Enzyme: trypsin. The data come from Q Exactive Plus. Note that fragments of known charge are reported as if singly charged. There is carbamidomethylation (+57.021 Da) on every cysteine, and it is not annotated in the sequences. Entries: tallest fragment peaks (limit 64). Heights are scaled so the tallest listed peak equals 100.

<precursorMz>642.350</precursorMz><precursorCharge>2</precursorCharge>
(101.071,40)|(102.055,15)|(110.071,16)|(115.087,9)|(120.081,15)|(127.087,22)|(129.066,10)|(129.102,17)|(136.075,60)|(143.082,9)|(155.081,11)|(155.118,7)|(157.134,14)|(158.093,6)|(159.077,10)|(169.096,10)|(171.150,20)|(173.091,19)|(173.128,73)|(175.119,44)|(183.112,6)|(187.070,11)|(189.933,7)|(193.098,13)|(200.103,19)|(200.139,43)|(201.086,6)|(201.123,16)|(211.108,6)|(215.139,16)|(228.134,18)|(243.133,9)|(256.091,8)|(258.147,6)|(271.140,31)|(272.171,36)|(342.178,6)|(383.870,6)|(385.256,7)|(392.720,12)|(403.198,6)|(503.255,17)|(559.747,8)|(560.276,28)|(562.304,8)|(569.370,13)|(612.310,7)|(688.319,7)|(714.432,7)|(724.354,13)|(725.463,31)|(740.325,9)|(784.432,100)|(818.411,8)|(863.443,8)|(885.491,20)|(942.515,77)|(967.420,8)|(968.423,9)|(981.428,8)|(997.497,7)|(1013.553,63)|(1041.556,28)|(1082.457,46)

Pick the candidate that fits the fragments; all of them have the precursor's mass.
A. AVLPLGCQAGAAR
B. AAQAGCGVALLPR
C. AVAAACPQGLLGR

(B)
b and y ions with a match: 1 for A, 11 for B and 1 for C.

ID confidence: near certain, 99%
Explained peaks: immonium Q 101.07, a2 115.09, b2 143.08, y1-17 158.09, y1 175.12, internal GVA 228.13, b3 271.14, y2 272.17, b4 342.18, y3 385.26, y5 569.37, y7 725.46, y8 885.49, y9 942.52, y10 1013.55